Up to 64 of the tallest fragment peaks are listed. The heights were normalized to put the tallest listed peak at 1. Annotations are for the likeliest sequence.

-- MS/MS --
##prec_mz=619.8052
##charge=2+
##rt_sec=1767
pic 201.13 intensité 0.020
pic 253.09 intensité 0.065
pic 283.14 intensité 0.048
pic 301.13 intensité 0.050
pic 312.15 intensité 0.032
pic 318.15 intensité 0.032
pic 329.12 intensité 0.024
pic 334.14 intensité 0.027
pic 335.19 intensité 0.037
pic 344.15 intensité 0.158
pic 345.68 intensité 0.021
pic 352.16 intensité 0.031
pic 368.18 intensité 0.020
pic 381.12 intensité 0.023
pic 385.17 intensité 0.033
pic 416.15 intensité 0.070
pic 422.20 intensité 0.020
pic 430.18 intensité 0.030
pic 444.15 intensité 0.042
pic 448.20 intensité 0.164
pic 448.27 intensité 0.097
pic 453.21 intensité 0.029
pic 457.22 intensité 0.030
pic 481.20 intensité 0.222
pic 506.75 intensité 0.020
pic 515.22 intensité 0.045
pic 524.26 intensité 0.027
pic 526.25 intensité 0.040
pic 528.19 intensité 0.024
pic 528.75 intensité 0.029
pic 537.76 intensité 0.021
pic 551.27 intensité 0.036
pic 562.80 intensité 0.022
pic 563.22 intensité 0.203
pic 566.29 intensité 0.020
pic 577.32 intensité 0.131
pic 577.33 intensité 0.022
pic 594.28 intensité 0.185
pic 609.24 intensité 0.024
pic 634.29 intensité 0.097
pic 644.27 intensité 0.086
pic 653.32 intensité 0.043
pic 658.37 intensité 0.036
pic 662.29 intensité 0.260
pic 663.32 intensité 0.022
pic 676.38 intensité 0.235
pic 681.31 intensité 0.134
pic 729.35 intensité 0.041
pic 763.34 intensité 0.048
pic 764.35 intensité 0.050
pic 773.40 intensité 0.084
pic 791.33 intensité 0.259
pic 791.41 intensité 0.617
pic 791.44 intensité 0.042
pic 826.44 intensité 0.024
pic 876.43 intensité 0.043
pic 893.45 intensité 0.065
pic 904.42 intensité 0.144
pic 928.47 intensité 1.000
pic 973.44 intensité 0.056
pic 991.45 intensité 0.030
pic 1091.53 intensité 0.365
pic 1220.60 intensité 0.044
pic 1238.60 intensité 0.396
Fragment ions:
m/z 253.09: internal HD
m/z 283.14: a2
m/z 301.13: internal YH
m/z 335.19: y3
m/z 344.15: internal DVE
m/z 352.16: internal HDV
m/z 416.15: internal YHD
m/z 430.18: b3-H2O
m/z 448.20: b3
m/z 448.27: y4
m/z 457.22: internal DVEL
m/z 481.20: internal HDVE
m/z 515.22: internal YHDV
m/z 537.76: b9-H2O^2
m/z 563.22: b4
m/z 577.32: y5
m/z 634.29: a5
m/z 658.37: y6-H2O
m/z 662.29: b5
m/z 676.38: y6
m/z 763.34: a6
m/z 773.40: y7-H2O
m/z 791.33: b6
m/z 791.41: y7
m/z 876.43: a7
m/z 904.42: b7
m/z 928.47: y8
m/z 973.44: b8-H2O
m/z 991.45: b8
m/z 1091.53: y9
m/z 1238.60: precursor
Candidates, best first: {"FYHDVELSTK": "99%"}
Mods: none; Elemental formula: C57H83N13O18; Explained intensity: 79%; Backbone bonds with an ion: 8 of 9; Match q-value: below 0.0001; Source protein: Thyroxine-binding globulin (LOC113074078, A0A6P6N2D7); Neutral mass: 1237.596 Da; Order not shown by the fragments: T9-K10

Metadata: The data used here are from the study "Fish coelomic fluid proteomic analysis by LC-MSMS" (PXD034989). The protease here was trypsin. Mass spectrometer used: timsTOF Pro.